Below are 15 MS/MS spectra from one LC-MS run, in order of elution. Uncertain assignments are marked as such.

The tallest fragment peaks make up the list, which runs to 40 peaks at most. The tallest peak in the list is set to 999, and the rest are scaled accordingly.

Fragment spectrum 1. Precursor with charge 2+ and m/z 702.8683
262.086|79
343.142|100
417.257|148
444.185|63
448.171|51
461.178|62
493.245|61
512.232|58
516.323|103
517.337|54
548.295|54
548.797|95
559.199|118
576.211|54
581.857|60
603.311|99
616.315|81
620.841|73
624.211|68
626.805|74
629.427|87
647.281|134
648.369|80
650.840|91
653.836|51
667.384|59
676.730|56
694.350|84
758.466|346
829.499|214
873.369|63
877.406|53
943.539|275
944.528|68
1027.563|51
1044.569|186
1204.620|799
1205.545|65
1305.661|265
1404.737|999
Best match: VTC[+57.0215]TNAELVK[+57.0215]GR
Chance of being right: 70%
Close rivals: anything else (30%)
Assignments: {"precursor": 1404.737, "y10": 1204.620, "y6": 758.466, "y8": 943.539, "y11": 1305.661, "y7": 829.499, "y9": 1044.569, "y3": 417.257, "b6": 647.281, "y4": 516.323, "b3-H2O": 343.142, "precursor-NH3++": 694.350, "int. TC[+57.0215]": 262.086, "b4-H2O": 444.185, "y9-NH3": 1027.563}

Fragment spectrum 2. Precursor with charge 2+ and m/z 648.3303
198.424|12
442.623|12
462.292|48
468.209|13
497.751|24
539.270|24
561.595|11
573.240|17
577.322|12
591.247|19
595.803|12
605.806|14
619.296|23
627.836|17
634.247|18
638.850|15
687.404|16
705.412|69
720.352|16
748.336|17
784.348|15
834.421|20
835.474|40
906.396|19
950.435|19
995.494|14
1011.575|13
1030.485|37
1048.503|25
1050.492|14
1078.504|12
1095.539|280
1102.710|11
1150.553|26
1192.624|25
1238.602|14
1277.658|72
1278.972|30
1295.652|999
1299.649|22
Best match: SLTC[+57.0215]EKDTLTK
Chance of being right: 99%
Close rivals: none close
Elemental formula: C53H94N14O21S
Backbone bonds with an ion: 7 of 10
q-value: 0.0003
Cleavage: one end was not made by the enzyme
Assignments: {"precursor": 1295.652, "y9": 1095.539, "y6": 705.412, "y4": 462.292, "b9-H2O": 1030.485, "b9": 1048.503, "y9-H2O++": 539.270, "y8++": 497.751, "b5": 591.247, "b5-H2O": 573.240, "y6-H2O": 687.404, "b8++": 468.209, "y5": 577.322, "y9-NH3": 1078.504, "y10-H2O++": 595.803}

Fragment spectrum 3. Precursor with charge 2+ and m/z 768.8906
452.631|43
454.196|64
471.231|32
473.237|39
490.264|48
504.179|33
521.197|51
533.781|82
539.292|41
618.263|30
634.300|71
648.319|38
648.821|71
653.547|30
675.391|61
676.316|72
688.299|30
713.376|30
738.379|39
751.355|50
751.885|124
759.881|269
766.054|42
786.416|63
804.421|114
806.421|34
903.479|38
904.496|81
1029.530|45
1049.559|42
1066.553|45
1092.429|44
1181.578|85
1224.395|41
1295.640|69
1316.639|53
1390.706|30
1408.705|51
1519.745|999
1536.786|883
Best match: QINDYVEK[+57.0215]GTQGK
Chance of being right: 65%
Close rivals: anything else (35%)
Assignments: {"precursor-H2O++": 759.881, "y7": 804.421, "y10": 1181.578, "y9++": 533.781, "y11": 1295.640, "b4-NH3": 454.196, "y7-H2O": 786.416, "y6": 675.391, "y12": 1408.705, "y5": 490.264, "y9": 1066.553, "y5-NH3": 473.237, "y11++": 648.319, "y8": 903.479, "y12-H2O": 1390.706}

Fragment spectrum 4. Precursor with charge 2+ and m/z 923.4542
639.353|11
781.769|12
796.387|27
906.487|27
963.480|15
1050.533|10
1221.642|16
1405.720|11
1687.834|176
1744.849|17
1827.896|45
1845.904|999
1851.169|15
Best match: TGP[+15.9949]P[+15.9949]GPSGISGPP[+15.9949]GPP[+15.9949]GPAGK
Chance of being right: 15%
Close rivals: TGPP[+15.9949]GP[+15.9949]SGISGPP[+15.9949]GPP[+15.9949]GPAGK (15%); anything else (70%)
Assignments for the leading candidate: {"precursor": 1845.904, "y19": 1687.834, "b9": 796.387, "y20": 1744.849, "y11": 963.480, "y7": 639.353, "y12": 1050.533}

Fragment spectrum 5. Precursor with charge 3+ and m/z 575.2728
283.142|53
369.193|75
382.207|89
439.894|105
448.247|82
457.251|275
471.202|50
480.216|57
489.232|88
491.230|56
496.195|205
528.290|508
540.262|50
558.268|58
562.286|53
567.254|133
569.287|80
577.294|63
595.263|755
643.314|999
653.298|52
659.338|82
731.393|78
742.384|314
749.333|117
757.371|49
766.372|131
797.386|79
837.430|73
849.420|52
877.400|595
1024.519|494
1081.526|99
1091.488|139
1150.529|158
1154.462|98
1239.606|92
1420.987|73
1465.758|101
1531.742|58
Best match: DWHGVPGQVDAAM[+57.0215]AGR
Chance of being right: 70%
Close rivals: anything else (30%)
Assignments: {"y13++": 643.314, "b5": 595.263, "b8": 877.400, "b4": 496.195, "b10": 1091.488, "b7": 749.333, "int. VPGQ": 382.207, "b9-NH3++": 480.216, "y4": 491.230, "int. PGQ": 283.142, "y5": 562.286}

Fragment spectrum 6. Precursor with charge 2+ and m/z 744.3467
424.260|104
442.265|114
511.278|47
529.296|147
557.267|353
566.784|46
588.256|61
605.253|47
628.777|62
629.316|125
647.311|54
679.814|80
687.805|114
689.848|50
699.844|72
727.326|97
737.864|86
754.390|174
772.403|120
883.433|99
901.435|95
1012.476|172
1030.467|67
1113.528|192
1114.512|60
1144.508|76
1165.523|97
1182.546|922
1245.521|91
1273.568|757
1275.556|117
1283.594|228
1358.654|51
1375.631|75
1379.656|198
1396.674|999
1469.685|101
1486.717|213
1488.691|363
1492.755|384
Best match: ITC[+57.0215]TE[-18.0106]EGWSPTPK
Chance of being right: 55%
Close rivals: ITC[+57.0215]TEE[-18.0106]GWSPTPK (25%); ITC[+57.0215]T[-18.0106]EEGWSPTPK (10%)
Assignments for the leading candidate: {"y11": 1273.568, "y10++": 557.267, "y10": 1113.528, "y7-H2O": 754.390, "y9": 1012.476, "y5": 529.296, "y7": 772.403, "y4": 442.265, "y12++": 687.805, "y4-H2O": 424.260, "y8-H2O": 883.433, "y8": 901.435, "y11-NH3++": 628.777, "y5-H2O": 511.278}

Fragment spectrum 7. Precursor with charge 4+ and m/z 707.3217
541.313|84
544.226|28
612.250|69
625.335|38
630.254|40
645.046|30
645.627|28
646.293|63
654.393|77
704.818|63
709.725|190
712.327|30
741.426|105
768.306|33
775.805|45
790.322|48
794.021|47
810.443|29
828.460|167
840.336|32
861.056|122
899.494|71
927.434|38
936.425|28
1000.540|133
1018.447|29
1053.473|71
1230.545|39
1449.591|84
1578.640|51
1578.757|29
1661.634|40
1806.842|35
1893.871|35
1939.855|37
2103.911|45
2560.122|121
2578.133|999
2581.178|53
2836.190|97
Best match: FTPTETNKAEQ[+0.9840]C[+57.0215]C[+57.0215]EETASSISLHGK
Chance of being right: 35%
Close rivals: FTPTETN[+0.9840]KAEQC[+57.0215]C[+57.0215]EETASSISLHGK (30%); FTPTETNKAEQC[+57.0215]C[+57.0215]EETASSISLHGK picked at isotope +1 (15%); anything else (20%)
Assignments for the leading candidate: {"y23": 2578.133, "y8": 828.460, "y10": 1000.540, "y23-H2O": 2560.122, "y7": 741.426, "y5": 541.313, "y6": 654.393, "y9": 899.494, "b12++": 704.818, "y21+++": 794.021, "b13-H2O++": 775.805, "b11-H2O": 1230.545, "b14-H2O++": 840.336, "y18++": 1018.447, "y8-H2O": 810.443}

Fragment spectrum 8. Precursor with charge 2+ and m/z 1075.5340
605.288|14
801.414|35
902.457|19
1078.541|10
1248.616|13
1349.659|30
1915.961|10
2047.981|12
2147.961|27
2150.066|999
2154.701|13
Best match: AYK[+57.0215]SELEEQLTPVAEETR
Chance of being right: 15%
Close rivals: AYKSELE[+57.0215]EQLTPVAEETR (5%); AYKSELEE[+57.0215]QLTPVAEETR (5%); AYKSE[+57.0215]LEEQLTPVAEETR (5%); anything else (70%)
Assignments for the leading candidate: {"precursor": 2150.066, "y7": 801.414, "b11": 1349.659, "y8": 902.457, "y5": 605.288, "b10": 1248.616, "y16": 1915.961}

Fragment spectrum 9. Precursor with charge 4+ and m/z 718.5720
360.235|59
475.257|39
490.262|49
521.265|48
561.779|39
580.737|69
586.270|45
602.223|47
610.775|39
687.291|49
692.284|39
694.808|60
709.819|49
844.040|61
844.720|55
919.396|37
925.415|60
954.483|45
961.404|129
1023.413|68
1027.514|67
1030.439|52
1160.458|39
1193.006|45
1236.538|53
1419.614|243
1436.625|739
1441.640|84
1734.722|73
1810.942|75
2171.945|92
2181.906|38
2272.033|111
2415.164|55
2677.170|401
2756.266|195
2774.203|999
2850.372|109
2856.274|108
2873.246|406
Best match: VPFDAATLHT[-18.0106]STAM[+15.9949]AAQHGMDDDGTGQK
Chance of being right: 10%
Close rivals: VPFDAAT[-18.0106]LHTSTAM[+15.9949]AAQHGMDDDGTGQK (10%); VPFDAATLHTS[-18.0106]TAM[+15.9949]AAQHGMDDDGTGQK (5%); VPFD[-18.0106]AATLHTSTAM[+15.9949]AAQHGMDDDGTGQK (5%); anything else (70%)
Assignments for the leading candidate: {"y11++": 580.737, "y10": 1023.413, "y5": 490.262, "y11": 1160.458, "b11++": 561.779}

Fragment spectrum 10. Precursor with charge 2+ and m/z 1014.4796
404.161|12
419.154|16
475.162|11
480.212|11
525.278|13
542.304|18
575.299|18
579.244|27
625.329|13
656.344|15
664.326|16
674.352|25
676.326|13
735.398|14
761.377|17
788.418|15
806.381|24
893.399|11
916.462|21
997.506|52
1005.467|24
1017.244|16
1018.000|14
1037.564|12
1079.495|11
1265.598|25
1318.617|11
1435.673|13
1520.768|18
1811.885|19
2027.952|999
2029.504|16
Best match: SEYGAALAW[+15.9949]EKGSSGLEEK
Chance of being right: 40%
Close rivals: anything else (60%)
Assignments: {"precursor": 2027.952, "b6": 579.244, "y11": 1265.598, "precursor-H2O++": 1005.467, "y8": 806.381, "y9-H2O": 916.462, "y17": 1811.885, "y14": 1520.768, "y5": 575.299, "b4-H2O": 419.154, "b14-H2O": 1435.673, "y12-H2O": 1318.617}

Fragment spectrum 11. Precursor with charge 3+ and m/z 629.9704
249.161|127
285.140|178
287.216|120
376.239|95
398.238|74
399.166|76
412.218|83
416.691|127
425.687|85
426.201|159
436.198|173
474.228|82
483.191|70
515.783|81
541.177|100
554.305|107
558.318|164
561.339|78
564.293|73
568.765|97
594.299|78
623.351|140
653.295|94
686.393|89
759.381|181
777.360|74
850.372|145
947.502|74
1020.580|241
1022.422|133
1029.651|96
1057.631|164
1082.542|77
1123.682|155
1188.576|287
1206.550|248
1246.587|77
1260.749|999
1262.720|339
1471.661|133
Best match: FHLNAVALGDGGHYTC[+57.0215]R
Chance of being right: 90%
Close rivals: none close
Elemental formula: C82H122N26O24S
Backbone bonds with an ion: 7 of 16
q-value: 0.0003
Cleavage: one end was not made by the enzyme
Assignments: {"y11": 1206.550, "b2": 285.140, "y3": 436.198, "y7": 850.372, "y9": 1022.422, "y7-H2O++": 416.691, "y12++": 653.295, "y7++": 425.687, "y8++": 483.191}

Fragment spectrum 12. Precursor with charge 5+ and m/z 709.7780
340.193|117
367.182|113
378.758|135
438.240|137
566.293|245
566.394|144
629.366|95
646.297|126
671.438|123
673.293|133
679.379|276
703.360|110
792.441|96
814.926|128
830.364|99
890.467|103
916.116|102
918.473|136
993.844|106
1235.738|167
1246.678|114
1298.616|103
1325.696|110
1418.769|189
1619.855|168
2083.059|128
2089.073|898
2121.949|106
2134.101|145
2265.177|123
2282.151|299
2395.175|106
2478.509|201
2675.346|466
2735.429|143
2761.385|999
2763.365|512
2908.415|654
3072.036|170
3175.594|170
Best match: LKKPVAFSDYIH[+57.0215]PVC[+57.0215]LPDRETAASLLQAGYK
Chance of being right: 20%
Close rivals: LKKPVAFSD[+57.0215]YIHPVC[+57.0215]LPDRETAASLLQAGYK (10%); anything else (70%)
Assignments for the leading candidate: {"y24": 2761.385, "y19": 2089.073, "y25": 2908.415, "y6": 679.379, "y5": 566.293, "y28": 3175.594, "y15": 1619.855, "b5": 566.394, "b24-H2O": 2735.429, "y4": 438.240, "b24+++": 918.473, "y20-H2O": 2265.177, "y6++": 340.193, "b26+++": 993.844}

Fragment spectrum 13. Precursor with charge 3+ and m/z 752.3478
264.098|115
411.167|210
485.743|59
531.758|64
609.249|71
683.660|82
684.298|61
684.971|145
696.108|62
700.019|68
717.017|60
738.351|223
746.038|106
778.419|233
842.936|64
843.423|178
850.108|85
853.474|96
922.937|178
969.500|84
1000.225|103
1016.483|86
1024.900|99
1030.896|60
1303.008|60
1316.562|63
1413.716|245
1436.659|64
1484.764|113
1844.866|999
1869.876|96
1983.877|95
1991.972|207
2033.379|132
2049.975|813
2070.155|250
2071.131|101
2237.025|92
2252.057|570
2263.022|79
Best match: [+43.0058]-YGFC[+57.0215]EAADQFHVLDEVRR
Chance of being right: 40%
Close rivals: anything else (60%)
Assignments: {"y15": 1844.866, "y11": 1413.716, "b3": 411.167, "y16": 1991.972, "y15++": 922.937, "b2": 264.098, "y12": 1484.764, "y17-NH3++": 1016.483, "y17+++": 683.660, "y14++": 842.936}

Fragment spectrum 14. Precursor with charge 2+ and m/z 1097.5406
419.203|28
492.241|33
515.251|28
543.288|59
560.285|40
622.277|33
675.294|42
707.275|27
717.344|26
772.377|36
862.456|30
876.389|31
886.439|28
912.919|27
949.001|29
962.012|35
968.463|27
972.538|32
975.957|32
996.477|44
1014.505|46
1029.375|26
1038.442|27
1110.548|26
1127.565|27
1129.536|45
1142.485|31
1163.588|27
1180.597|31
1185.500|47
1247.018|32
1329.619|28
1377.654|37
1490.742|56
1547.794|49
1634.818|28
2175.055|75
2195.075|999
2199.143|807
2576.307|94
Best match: unassigned

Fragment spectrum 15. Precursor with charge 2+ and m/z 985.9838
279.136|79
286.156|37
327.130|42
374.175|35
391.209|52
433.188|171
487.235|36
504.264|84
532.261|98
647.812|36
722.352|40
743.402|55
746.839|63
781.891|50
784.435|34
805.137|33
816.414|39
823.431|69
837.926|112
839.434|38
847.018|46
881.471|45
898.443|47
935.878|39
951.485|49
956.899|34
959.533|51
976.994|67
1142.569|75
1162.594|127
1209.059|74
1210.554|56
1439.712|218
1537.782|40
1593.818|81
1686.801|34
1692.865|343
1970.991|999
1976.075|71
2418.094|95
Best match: WVM[+15.9949]VPMMSLHHLTIPY
Chance of being right: 45%
Close rivals: anything else (55%)
Assignments: {"b14": 1692.865, "y12": 1439.712, "b3": 433.188, "b14-H2O++": 837.926, "b4": 532.261, "a4": 504.264, "y2": 279.136, "precursor-H2O++": 976.994, "b10-H2O": 1210.554, "y6": 743.402, "b2": 286.156}

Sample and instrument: The sample material stems from Homo sapiens. Leaflet tissue homogenised in T-PER with protease inhibitors, acetone precipitation, urea, DTT/iodoacetamide, trypsin digestion, C18 ZipTip desalting; nanoUHPLC C18 (Bruker Fifteen column), timsTOF Pro DDA-PASEF, positive mode. The digestion used trypsin.